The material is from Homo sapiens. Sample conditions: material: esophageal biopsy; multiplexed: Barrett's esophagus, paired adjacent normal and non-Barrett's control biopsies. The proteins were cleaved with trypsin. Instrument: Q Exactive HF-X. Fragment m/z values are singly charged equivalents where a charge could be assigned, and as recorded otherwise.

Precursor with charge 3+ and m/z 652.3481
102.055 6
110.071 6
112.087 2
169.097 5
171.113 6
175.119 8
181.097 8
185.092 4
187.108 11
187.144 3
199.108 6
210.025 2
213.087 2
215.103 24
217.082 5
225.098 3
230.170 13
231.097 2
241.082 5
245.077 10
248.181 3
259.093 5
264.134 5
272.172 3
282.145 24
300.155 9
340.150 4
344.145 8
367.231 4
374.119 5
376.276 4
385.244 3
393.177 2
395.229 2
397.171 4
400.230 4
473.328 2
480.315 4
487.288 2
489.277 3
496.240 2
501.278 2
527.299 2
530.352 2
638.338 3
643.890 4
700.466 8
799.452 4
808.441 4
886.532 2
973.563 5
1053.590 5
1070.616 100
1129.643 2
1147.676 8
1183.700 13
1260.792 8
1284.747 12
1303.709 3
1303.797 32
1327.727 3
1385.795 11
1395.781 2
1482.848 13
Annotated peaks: y1 +R 175.119 | y2 +P 272.172 | y4 +AK[TMT6plex] 700.466 | y6 +GE 886.532 | y7 +S 973.563 | y7^2 487.288 | y8 +P 1070.616 | y9 +L 1183.700 | y10 +T 1284.747 | y11 +T 1385.795 | y12 +P 1482.848 | b2 +VD 215.103 | b3 +E 344.145 | y8-NH3 1053.590 | y8-NH3^2 527.299 | a2 187.108 | PT-CO internal 171.113 | PT-H2O internal 181.097 | PS internal 185.092 | PT internal 199.108 | DE-CO internal 217.082 | EE-CO internal 231.097 | EE-H2O internal 241.082 | DE internal 245.077 | EE internal 259.093 | PTT-H2O internal 282.145 | PTT internal 300.155 | DEE internal 374.119 | PSGEAK[TMT6plex] internal 799.452 | imm(E) 102.055 | imm(R-NH3) 112.087 | whole tag 230.170
Proposed peptide: VDEEPTTLPSGEAK[TMT6plex]PR, high
Modified residues: a TMT 6/10/11-plex tag on K14
Formula: C81[13C]4H140N21[15N]O30
Explained intensity: 71%
Cleavages seen: 12 of 15
Observed mass: 1954.022 Da
Residues whose order the peaks leave open: V1-D2, G11-E12, A13-K14